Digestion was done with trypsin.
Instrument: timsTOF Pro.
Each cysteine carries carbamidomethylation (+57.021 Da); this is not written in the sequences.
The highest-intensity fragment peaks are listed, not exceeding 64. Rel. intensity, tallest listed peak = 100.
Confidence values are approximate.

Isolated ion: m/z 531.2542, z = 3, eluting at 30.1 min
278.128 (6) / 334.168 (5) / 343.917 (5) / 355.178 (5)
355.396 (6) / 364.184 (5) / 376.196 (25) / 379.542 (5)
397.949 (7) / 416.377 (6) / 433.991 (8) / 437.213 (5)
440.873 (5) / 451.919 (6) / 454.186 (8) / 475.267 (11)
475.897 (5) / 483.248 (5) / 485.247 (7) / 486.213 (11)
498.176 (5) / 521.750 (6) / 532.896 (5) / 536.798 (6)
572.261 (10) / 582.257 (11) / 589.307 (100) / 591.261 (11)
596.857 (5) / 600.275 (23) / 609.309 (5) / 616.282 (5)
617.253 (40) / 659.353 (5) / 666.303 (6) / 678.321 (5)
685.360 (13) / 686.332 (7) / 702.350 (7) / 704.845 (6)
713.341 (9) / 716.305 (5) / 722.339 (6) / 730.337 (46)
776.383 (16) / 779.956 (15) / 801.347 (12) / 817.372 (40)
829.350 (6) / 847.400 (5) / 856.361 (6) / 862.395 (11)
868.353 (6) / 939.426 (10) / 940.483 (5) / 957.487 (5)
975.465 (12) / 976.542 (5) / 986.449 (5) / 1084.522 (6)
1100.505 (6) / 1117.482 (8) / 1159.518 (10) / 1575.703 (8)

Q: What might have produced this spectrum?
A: MANHYLSWNVSNR, probability 0.99

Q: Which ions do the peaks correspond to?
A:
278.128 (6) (n/a) / 334.168 (5) (n/a) / 343.917 (5) (n/a) / 355.178 (5) (n/a)
355.396 (6) (n/a) / 364.184 (5) (n/a) / 376.196 (25) (y3+) / 379.542 (5) (n/a)
397.949 (7) (n/a) / 416.377 (6) (n/a) / 433.991 (8) (n/a) / 437.213 (5) (n/a)
440.873 (5) (n/a) / 451.919 (6) (n/a) / 454.186 (8) (b4+) / 475.267 (11) (y4+)
475.897 (5) (n/a) / 483.248 (5) (n/a) / 485.247 (7) (n/a) / 486.213 (11) (internal-ANHY)
498.176 (5) (n/a) / 521.750 (6) (n/a) / 532.896 (5) (n/a) / 536.798 (6) (n/a)
572.261 (10) (n/a) / 582.257 (11) (n/a) / 589.307 (100) (y5+) / 591.261 (11) (n/a)
596.857 (5) (n/a) / 600.275 (23) (b10-NH3++) / 609.309 (5) (n/a) / 616.282 (5) (n/a)
617.253 (40) (b5+) / 659.353 (5) (n/a) / 666.303 (6) (n/a) / 678.321 (5) (n/a)
685.360 (13) (n/a) / 686.332 (7) (y11-H2O++) / 702.350 (7) (n/a) / 704.845 (6) (n/a)
713.341 (9) (n/a) / 716.305 (5) (n/a) / 722.339 (6) (y12-NH3++) / 730.337 (46) (b6+)
776.383 (16) (n/a) / 779.956 (15) (n/a) / 801.347 (12) (n/a) / 817.372 (40) (b7+)
829.350 (6) (n/a) / 847.400 (5) (n/a) / 856.361 (6) (n/a) / 862.395 (11) (n/a)
868.353 (6) (n/a) / 939.426 (10) (n/a) / 940.483 (5) (n/a) / 957.487 (5) (y8-H2O+)
975.465 (12) (n/a) / 976.542 (5) (n/a) / 986.449 (5) (n/a) / 1084.522 (6) (n/a)
1100.505 (6) (n/a) / 1117.482 (8) (b9+) / 1159.518 (10) (n/a) / 1575.703 (8) (n/a)

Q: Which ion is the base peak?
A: The signal at m/z 589.307 is annotated y5+: the last 5 residues (NVSNR), charge 1+.

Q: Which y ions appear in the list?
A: y3, y4 and y5.

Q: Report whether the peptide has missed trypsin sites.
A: The peptide contains none.